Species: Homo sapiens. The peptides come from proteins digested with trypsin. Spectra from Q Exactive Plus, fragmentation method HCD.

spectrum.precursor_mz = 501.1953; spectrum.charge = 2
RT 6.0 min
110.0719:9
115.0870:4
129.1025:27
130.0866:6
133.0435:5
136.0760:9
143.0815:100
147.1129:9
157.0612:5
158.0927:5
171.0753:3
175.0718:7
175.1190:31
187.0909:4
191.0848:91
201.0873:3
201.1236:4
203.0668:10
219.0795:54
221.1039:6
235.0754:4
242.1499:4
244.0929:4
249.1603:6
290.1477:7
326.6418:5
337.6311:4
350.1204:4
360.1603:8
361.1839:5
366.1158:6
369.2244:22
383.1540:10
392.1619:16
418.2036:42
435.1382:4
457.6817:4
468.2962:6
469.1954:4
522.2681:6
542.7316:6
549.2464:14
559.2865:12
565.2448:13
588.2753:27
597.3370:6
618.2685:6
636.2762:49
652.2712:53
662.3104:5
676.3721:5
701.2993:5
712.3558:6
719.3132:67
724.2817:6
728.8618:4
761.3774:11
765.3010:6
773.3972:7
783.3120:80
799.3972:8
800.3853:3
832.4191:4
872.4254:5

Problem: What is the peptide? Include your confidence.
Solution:
  SMM[Oxidation]SMGADR: 0.98

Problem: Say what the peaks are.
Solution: y1-17 at 158.0927, y1 at 175.1190, a2 at 191.0848, b2 at 219.0795, int(M[Oxidation]S) at 235.0754, int(GAD) at 244.0929, y2 at 290.1477, y7-64^2 at 360.1603, y3 at 361.1839, b3 at 366.1158, y7-18^2 at 383.1540, y7^2 at 392.1619, y4 at 418.2036, b4-18 at 435.1382, y8^2 at 457.6817, precursor-64^2 at 469.1954, y5 at 549.2464, y6-18 at 618.2685, y6 at 636.2762, y7-64 at 719.3132, y7-18 at 765.3010, y7 at 783.3120

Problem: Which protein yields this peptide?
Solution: Protein SON (SON, P18583), residues 1082 to 1090.

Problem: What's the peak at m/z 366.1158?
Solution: m/z 366.1158 corresponds to b3, i.e. the first 3 residues (SMM), charge 1+.

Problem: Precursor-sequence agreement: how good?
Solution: From the calculated m/z, 501.1961, an error of -1.6 ppm follows.

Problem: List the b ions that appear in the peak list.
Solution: b2 and b3.